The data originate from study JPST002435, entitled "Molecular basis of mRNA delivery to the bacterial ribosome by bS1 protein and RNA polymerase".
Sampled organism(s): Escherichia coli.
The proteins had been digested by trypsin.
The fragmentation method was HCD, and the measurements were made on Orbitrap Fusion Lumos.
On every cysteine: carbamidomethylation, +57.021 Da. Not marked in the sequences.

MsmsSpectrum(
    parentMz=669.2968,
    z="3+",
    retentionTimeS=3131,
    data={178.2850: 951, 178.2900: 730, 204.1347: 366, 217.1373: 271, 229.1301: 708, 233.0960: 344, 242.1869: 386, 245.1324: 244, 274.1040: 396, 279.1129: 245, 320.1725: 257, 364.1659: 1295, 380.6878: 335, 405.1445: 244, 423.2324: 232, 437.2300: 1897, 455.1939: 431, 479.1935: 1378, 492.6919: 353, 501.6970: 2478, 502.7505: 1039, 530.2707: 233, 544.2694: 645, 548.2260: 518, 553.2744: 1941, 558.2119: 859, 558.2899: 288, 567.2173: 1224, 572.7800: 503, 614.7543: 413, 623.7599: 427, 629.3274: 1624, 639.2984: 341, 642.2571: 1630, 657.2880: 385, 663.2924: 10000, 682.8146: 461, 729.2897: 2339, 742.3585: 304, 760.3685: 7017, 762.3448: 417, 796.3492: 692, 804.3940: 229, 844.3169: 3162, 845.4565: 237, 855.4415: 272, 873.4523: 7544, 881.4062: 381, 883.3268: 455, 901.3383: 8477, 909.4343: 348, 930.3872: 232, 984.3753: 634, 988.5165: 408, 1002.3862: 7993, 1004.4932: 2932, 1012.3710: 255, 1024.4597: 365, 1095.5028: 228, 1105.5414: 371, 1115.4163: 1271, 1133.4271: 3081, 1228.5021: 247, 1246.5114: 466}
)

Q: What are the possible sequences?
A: KQSVDAMLMTGDSYDCGK [0.99]

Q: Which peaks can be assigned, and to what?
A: 204.1347 is y2, 217.1373 is int(ML-CO), 233.0960 is int(MT), 245.1324 is int(ML), 274.1040 is int(TGD), 364.1659 is y3, 380.6878 is b7++, 405.1445 is int(MTGD), 437.2300 is b8++, 479.1935 is y4, 492.6919 is y9-H2O++, 501.6970 is y9++, 502.7505 is b9++, 544.2694 is b10-H2O++, 553.2744 is b10++, 558.2119 is y10-H2O++, 558.2899 is b5, 567.2173 is y10++, 572.7800 is b11-H2O++, 614.7543 is y11-H2O++, 623.7599 is y11++, 629.3274 is b6, 639.2984 is b12++, 642.2571 is y5, 663.2924 is precursor-H2O+++, 682.8146 is b13++, 729.2897 is y6, 742.3585 is b7-H2O, 760.3685 is b7, 844.3169 is y7, 845.4565 is a8, 855.4415 is b8-H2O, 873.4523 is b8, 883.3268 is y8-H2O, 901.3383 is y8, 930.3872 is b17++, 984.3753 is y9-H2O, 1002.3862 is y9, 1004.4932 is b9, 1105.5414 is b10, 1115.4163 is y10-H2O, 1133.4271 is y10, 1228.5021 is y11-H2O, 1246.5114 is y11

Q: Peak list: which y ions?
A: y2, y3, y4, y5, y6, y7, y8, y9, y10 and y11.

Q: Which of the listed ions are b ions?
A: b5, b6, b7, b8, b9, b10, b12, b13 and b17.

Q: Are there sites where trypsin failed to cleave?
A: After K1; 1 in total.

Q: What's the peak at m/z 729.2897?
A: m/z 729.2897 is identified as y6, representing the last 6 residues (SYDCGK), charge 1+.